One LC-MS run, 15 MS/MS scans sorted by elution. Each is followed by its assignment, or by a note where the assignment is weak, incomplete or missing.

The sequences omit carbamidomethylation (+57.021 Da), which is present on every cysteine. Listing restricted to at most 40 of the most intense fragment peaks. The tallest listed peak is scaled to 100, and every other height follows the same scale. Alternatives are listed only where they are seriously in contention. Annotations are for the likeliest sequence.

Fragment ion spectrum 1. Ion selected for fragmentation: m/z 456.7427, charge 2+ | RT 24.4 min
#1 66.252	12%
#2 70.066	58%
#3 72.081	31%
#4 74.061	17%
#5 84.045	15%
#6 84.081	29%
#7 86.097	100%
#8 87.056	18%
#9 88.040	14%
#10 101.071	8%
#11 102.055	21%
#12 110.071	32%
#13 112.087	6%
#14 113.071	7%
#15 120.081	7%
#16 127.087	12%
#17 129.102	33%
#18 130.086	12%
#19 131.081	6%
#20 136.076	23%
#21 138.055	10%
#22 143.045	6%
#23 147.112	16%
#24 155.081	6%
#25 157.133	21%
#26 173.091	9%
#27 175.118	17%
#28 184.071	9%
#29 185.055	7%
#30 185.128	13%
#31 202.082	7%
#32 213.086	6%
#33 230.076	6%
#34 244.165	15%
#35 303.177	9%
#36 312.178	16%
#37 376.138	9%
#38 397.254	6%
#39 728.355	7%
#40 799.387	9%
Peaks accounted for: y1 +K 147.112 | y1-H2O 129.102 | y1-NH3 130.086 | immonium E-H2O 84.045 | immonium K-NH3 84.081 | immonium L/I 86.097 | immonium D 88.040 | immonium E 102.055 | immonium H 110.071
Likeliest peptide: HSDAELLK
Confidence in the match: 35%
Neutral mass: 911.471 Da

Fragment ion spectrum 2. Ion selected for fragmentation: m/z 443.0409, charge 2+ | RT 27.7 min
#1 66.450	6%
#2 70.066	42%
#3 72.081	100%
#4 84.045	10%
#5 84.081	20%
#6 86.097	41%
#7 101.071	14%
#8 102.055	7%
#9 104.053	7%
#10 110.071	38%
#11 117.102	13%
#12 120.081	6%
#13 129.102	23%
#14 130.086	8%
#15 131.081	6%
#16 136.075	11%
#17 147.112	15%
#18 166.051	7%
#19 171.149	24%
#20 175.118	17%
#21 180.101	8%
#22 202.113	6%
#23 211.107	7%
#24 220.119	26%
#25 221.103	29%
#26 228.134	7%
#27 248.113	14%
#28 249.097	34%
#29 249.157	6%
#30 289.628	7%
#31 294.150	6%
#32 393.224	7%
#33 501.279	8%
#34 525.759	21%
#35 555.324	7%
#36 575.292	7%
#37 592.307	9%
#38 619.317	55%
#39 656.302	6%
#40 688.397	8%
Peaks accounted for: nothing assigned
Likeliest peptide: unidentified
Neutral mass: 884.067 Da

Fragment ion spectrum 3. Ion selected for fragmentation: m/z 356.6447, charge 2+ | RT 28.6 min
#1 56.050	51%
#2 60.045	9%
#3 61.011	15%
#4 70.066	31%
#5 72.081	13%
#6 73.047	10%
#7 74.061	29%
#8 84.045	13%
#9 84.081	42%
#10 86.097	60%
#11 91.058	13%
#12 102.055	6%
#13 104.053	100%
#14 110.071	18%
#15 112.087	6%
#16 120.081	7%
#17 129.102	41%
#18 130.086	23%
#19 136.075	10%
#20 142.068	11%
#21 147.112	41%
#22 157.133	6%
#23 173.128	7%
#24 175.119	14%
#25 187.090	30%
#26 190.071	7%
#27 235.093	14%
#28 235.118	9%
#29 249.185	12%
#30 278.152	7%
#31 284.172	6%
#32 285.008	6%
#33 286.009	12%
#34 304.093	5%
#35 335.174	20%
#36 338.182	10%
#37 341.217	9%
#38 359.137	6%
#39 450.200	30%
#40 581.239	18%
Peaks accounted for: nothing assigned
Likeliest peptide: none found
Neutral mass: 711.275 Da

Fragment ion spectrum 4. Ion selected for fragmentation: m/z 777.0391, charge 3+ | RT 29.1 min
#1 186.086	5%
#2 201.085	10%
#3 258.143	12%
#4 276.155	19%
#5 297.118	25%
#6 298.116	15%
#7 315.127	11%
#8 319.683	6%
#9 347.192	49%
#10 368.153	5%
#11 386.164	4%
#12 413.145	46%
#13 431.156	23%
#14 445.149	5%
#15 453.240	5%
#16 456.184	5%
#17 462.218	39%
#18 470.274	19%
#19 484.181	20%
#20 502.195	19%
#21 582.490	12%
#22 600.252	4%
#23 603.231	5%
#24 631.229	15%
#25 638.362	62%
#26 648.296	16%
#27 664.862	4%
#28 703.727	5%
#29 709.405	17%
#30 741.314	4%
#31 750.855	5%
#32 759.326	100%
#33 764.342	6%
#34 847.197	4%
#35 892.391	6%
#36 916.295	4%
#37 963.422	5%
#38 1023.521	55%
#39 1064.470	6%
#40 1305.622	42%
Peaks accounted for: nothing assigned
Likeliest peptide: unassigned
Neutral mass: 2328.095 Da

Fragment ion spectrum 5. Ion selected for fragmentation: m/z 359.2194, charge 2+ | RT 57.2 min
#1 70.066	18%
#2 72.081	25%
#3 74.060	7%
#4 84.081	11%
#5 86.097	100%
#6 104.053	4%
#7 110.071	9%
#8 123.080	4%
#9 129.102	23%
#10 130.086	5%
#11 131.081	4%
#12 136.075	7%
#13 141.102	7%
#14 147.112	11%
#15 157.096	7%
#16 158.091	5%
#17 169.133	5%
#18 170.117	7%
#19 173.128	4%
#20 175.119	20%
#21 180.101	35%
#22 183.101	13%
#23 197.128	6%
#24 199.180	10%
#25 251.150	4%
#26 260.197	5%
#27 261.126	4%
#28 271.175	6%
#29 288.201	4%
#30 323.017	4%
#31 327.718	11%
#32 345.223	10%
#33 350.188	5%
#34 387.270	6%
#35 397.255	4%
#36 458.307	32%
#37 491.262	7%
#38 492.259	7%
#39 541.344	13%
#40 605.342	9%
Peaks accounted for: nothing assigned
Likeliest peptide: not identified
Neutral mass: 716.424 Da

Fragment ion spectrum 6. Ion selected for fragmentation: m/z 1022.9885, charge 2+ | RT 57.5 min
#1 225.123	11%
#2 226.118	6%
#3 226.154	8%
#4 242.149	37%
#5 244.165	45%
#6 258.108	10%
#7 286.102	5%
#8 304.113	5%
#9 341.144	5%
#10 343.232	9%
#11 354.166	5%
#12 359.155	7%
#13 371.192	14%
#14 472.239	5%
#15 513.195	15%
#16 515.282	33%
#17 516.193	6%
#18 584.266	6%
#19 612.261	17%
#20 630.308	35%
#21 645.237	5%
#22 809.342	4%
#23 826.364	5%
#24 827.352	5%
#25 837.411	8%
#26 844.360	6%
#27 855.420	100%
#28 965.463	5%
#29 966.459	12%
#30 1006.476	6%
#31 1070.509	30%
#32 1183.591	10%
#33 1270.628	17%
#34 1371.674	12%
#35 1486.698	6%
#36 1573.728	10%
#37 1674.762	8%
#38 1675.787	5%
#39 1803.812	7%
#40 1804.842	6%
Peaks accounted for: nothing assigned
Likeliest peptide: unknown
Neutral mass: 2043.962 Da

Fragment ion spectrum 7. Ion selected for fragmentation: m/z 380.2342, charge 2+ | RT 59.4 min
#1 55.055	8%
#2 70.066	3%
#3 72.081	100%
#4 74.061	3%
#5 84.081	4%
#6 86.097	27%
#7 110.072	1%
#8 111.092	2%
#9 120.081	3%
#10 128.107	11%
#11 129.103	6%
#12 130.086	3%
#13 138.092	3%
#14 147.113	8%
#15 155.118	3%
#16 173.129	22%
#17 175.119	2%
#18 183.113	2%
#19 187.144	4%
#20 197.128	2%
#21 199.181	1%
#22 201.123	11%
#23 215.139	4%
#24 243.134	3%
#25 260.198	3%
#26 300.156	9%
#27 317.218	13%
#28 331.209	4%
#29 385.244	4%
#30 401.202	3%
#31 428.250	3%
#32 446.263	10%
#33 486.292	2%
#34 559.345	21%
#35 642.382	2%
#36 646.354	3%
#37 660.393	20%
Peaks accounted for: y1 +K 147.113 | y2 +L 260.198 | y3 +G 317.218 | y4 +E 446.263 | y5 +L 559.345 | y6 +T 660.393 | b2 +VT 201.123 | y1-H2O 129.103 | y1-NH3 130.086 | y4-H2O 428.250 | y6-H2O 642.382 | b2-H2O 183.113 | a2 173.129 | TL-CO internal 187.144 | TL-H2O internal 197.128 | TL internal 215.139 | LE internal 243.134 | LEG internal 300.156 | TLEG internal 401.202 | immonium V 72.081 | immonium T 74.061 | immonium K-NH3 84.081 | immonium L/I 86.097
Likeliest peptide: VTLEGLK
Confidence in the match: 95%
Mods: none | Calculated mass: 758.4538 Da | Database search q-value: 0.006 | From protein: Cytospin-B (Specc1, Q5SXY1) | Neutral mass: 758.454 Da

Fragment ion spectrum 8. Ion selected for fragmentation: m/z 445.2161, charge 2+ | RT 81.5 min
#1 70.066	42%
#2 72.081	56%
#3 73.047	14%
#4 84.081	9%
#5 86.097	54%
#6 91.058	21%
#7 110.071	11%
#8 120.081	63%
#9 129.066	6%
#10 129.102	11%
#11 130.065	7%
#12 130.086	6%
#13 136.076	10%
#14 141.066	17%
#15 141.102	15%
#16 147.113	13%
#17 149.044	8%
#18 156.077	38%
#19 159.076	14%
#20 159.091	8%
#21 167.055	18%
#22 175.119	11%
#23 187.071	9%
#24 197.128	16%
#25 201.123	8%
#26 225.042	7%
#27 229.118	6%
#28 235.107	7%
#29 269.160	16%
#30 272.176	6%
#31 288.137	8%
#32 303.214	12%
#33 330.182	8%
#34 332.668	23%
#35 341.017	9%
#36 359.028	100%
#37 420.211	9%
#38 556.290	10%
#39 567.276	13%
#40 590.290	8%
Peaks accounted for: nothing assigned
Likeliest peptide: no confident match
Neutral mass: 888.418 Da

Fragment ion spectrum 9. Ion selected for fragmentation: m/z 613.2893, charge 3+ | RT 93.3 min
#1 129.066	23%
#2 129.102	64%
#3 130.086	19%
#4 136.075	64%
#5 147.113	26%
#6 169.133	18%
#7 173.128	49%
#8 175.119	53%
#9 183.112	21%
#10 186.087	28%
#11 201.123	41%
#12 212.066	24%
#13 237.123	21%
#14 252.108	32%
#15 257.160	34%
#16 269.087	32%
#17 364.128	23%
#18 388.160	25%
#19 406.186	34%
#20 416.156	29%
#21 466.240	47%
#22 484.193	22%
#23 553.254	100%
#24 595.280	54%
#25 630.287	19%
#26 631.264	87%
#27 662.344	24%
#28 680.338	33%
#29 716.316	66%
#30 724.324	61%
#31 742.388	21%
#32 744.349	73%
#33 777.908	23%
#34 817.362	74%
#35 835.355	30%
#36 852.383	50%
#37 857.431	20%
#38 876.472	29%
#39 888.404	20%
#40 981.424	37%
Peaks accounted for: nothing assigned
Likeliest peptide: unassigned
Neutral mass: 1836.846 Da

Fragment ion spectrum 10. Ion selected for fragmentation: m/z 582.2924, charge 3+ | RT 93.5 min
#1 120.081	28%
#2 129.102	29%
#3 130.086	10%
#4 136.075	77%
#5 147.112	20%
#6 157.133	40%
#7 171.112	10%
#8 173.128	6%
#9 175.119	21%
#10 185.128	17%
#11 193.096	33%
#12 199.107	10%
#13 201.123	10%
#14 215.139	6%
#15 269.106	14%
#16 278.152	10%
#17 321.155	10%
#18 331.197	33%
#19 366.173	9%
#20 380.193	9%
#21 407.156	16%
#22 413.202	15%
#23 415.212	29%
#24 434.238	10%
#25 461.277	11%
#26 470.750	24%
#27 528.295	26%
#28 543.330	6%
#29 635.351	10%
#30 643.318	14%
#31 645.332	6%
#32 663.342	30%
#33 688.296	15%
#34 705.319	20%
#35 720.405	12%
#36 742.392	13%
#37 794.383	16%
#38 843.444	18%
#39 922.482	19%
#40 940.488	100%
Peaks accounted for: nothing assigned
Likeliest peptide: no reliable match
Neutral mass: 1743.855 Da

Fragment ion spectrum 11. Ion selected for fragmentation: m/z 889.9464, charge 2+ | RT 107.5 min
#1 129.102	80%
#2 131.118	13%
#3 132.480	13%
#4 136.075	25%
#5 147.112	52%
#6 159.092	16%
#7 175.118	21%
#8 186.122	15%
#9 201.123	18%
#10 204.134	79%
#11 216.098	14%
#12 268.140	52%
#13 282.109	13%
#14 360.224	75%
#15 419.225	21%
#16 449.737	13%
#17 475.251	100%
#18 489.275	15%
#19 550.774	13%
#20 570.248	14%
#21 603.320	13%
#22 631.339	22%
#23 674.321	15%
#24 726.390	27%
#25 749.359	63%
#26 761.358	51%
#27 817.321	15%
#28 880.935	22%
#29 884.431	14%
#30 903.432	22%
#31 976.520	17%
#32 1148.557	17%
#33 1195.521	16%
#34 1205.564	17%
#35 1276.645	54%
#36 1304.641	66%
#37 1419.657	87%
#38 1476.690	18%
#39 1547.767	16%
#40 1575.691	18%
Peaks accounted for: nothing assigned
Likeliest peptide: no confident match
Neutral mass: 1777.878 Da

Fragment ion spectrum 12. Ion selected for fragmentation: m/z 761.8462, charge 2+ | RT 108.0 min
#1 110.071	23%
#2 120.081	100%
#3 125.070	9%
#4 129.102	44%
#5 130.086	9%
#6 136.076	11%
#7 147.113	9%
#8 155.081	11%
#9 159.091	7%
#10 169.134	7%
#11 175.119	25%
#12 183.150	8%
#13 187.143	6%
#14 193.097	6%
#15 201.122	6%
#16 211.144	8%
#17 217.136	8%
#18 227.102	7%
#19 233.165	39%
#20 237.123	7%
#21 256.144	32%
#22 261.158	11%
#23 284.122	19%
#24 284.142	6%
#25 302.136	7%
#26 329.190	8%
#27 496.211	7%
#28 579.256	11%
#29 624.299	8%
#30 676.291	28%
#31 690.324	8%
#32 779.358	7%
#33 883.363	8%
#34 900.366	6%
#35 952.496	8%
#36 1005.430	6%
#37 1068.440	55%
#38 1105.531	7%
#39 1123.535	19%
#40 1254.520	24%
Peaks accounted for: nothing assigned
Likeliest peptide: not identified
Neutral mass: 1521.678 Da

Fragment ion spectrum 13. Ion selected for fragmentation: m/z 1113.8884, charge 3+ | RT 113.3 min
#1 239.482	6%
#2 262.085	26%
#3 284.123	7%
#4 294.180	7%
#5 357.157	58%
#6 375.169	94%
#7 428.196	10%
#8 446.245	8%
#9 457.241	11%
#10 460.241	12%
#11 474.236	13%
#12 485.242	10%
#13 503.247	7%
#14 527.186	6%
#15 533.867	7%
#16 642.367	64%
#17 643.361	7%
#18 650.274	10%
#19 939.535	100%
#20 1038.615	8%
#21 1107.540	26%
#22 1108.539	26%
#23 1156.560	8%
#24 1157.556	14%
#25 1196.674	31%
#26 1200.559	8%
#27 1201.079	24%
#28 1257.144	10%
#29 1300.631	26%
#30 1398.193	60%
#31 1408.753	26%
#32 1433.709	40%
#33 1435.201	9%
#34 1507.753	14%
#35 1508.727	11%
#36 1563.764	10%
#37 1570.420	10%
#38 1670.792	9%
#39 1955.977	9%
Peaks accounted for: nothing assigned
Likeliest peptide: none found
Neutral mass: 3338.643 Da

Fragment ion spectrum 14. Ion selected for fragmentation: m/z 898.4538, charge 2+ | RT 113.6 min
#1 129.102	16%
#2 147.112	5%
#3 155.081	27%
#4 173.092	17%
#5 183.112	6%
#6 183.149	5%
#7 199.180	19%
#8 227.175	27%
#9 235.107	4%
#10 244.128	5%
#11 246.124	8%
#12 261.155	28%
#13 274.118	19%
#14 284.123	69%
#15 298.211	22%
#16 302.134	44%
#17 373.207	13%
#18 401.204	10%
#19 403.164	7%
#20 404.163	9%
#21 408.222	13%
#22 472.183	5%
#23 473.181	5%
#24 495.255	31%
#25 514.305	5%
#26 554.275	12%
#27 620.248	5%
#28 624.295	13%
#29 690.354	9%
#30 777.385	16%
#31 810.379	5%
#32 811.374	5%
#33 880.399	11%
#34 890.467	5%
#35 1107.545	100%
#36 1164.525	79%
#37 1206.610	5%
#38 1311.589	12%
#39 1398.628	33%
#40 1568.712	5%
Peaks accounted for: nothing assigned
Likeliest peptide: none found
Neutral mass: 1794.893 Da

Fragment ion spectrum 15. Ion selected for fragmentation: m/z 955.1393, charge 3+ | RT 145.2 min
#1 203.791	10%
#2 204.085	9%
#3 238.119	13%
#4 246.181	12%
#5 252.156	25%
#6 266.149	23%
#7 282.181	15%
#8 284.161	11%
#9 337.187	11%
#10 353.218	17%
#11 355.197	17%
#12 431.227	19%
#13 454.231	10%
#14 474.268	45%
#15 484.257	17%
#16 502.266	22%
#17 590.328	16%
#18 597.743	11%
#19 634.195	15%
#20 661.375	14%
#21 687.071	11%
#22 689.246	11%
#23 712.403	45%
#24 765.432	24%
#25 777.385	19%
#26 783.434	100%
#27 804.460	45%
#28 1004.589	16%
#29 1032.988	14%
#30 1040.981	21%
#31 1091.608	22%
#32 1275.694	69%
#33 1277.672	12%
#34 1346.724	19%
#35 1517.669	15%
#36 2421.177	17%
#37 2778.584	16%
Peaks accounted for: nothing assigned
Likeliest peptide: no peptide assigned
Neutral mass: 2862.396 Da

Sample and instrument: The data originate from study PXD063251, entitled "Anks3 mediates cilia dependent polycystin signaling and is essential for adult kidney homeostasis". The sample originates from Mus musculus. Recorded for this sample: strain: Pkd1 flox/flox; Pax8rtTA; TetOCre; material: primary kidney cell culture; extract: anti-Anks3 immunoprecipitate, 75 kDa gel band. The digest was prepared with trypsin. The instrument used was Q Exactive Plus.